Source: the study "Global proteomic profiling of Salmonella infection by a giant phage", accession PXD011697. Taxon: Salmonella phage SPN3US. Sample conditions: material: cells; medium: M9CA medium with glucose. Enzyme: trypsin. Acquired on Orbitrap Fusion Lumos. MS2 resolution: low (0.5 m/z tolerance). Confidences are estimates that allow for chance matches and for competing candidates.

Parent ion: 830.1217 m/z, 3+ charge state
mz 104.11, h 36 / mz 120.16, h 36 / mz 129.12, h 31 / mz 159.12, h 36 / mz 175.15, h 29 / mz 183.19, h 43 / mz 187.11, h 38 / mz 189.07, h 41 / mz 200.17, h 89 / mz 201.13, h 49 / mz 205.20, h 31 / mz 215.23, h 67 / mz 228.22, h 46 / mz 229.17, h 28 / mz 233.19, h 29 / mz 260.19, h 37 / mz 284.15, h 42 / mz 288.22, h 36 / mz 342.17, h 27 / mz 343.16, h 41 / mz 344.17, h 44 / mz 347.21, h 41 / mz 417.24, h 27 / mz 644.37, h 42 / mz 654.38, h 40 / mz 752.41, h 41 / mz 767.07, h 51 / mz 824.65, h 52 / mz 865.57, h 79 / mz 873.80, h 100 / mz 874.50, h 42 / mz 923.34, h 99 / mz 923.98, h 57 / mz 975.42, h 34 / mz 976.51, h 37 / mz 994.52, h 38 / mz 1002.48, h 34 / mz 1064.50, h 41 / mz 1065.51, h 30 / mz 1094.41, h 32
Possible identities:
- STLDNLVTLSIDKIDTDKVELR 0.90
Calculated mass: 2487.3432 Da
Explained intensity: 29%
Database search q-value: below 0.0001
Precursor neutral mass: 2487.343 Da
Stretches of unproven order: S1-T2, D4-V7, T8-I14, D15-T16, D17-E20
Identified fragments: y15++ (873.80) | y16++ or b17++ (923.34) | b16++ (865.57) | y5+ or b6+ (644.37) | b2+ (189.07) | y2+ (288.22) | y8+ (975.42) | y19++ (1094.41) | y1+ (175.15) | y3+ or b4+ (417.24)